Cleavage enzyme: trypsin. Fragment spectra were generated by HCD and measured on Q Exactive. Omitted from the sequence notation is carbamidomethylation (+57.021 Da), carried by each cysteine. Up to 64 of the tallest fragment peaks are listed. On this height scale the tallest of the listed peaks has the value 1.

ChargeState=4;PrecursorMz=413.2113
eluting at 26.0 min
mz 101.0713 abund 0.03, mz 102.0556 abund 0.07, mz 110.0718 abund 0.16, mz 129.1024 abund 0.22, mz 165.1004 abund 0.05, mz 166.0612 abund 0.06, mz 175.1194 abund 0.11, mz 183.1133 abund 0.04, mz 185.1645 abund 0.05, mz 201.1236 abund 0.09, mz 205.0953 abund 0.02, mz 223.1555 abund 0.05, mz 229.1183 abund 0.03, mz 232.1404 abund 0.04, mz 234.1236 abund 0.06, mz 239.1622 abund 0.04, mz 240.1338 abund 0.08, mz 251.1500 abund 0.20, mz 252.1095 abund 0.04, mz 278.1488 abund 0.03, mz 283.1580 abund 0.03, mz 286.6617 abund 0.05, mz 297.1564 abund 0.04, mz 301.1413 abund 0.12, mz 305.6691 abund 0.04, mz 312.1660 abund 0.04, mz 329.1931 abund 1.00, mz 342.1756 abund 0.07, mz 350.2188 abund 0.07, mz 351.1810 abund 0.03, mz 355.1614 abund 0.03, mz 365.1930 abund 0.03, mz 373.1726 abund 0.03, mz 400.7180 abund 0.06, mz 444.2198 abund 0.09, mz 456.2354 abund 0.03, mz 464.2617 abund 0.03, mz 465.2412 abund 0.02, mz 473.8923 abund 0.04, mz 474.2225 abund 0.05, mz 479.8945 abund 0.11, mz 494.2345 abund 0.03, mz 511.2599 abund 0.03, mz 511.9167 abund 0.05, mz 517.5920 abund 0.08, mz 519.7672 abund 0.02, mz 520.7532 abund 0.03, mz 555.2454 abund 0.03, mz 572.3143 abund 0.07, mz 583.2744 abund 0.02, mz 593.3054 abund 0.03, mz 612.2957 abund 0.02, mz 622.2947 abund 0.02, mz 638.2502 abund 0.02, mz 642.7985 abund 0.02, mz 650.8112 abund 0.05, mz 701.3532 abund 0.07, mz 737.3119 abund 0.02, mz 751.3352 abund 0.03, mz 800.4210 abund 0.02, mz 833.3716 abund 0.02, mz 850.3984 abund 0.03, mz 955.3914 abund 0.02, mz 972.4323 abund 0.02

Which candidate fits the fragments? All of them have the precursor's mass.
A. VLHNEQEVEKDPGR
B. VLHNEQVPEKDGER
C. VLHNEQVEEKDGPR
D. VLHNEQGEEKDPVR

A, namely VLHNEQEVEKDPGR. In terms of matched b and y ions, the counts are 20 for A, 9 for B, 16 for C and 9 for D.

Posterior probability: 99%
Identified fragments: 175.12: y1, 232.14: y2, 329.19: y3, 165.10: y3++, 444.22: y4, 572.31: y5, 286.66: y5++, 701.35: y6, 351.18: y6++, 800.42: y7, 400.72: y7++, 465.24: y8++, 650.81: y11++, 479.89: y12+++, 517.59: y13+++, 350.22: b3, 464.26: b4, 593.31: b5, 297.16: b5++, 850.40: b7, 312.17: y3-NH3, 278.15: y5-NH3++, 342.18: y6-H2O++, 456.24: y8-H2O++, 520.75: y9-NH3++, 833.37: b7-NH3, 185.16: a2, 201.12: EV-CO internal, 223.16: LH-CO internal, 229.12: EV internal, 251.15: LH internal, 252.11: HN internal, 355.16: EKD-H2O internal, 365.19: LHN internal, 373.17: EKD internal, 494.23: LHNE internal, 101.07: Imm-Q, 102.06: Imm-E, 110.07: Imm-H